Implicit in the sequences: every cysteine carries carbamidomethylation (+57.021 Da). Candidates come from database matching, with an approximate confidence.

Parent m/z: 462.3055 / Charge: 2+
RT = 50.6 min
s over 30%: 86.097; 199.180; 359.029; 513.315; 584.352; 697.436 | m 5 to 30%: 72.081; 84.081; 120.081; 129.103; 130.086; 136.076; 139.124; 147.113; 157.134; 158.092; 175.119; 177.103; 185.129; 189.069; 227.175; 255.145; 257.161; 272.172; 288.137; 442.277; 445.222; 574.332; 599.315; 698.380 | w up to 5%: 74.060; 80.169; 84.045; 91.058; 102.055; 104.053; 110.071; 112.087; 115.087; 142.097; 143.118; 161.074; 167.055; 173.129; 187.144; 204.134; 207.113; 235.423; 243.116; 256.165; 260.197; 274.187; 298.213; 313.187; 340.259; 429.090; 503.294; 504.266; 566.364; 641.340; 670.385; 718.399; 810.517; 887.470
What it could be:
1. LLLAAGIPR (confidence 99%)
Modified residues: none; Formula: C43H78N12O10; Calculated monoisotopic mass: 922.5964 Da; Precursor mass error: +0.1 ppm; Intensity explained: 61%; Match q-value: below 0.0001; Protein: chitinase (TPHV1_30157, A0A0B7GXE8); Neutral mass: 922.596 Da
What each peak is:
* 175.119 = y1
* 272.172 = y2
* 442.277 = y4
* 513.315 = y5
* 257.161 = y5^2
* 584.352 = y6
* 697.436 = y7
* 810.517 = y8
* 227.175 = b2
* 340.259 = b3
* 158.092 = y1-NH3
* 255.145 = y2-NH3
* 199.180 = a2
* 157.134 = int(LA-CO)
* 185.129 = int(LA)
* 256.165 = int(LAA)
* 298.213 = int(LLA)
* 313.187 = int(LAAG)
* 86.097 = imm(L/I)
* 112.087 = imm(R-NH3)

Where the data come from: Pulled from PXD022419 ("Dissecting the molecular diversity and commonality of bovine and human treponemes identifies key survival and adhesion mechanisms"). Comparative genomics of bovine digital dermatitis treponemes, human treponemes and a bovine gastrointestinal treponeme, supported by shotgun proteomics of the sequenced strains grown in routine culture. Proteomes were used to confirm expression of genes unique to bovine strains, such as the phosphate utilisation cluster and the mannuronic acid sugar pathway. Conditions of this sample: organism: Treponema phagedenis; material: cell pellet. Protease for the digest: trypsin. Analysis was carried out on Q Exactive.